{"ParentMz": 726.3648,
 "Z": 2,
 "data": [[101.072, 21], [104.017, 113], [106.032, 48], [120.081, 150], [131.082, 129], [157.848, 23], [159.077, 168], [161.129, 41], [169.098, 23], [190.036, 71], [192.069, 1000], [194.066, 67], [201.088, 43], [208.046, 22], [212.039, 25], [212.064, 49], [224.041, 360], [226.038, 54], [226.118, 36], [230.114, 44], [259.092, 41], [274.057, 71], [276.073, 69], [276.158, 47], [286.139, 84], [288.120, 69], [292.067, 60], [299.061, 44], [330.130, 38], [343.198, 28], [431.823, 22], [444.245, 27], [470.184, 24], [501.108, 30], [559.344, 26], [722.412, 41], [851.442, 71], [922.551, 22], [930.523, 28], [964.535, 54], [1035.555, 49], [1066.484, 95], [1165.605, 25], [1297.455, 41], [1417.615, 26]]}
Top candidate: no reliable match
Observed mass: 1450.715 Da

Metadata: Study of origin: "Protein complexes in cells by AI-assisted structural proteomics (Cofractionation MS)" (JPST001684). The origin of the sample is Bacillus subtilis subsp. subtilis str. 168. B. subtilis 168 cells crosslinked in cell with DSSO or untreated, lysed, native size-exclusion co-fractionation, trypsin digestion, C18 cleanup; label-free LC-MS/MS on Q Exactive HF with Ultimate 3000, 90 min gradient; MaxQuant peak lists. Recorded for this sample: strain: 168. The digest was prepared with trypsin.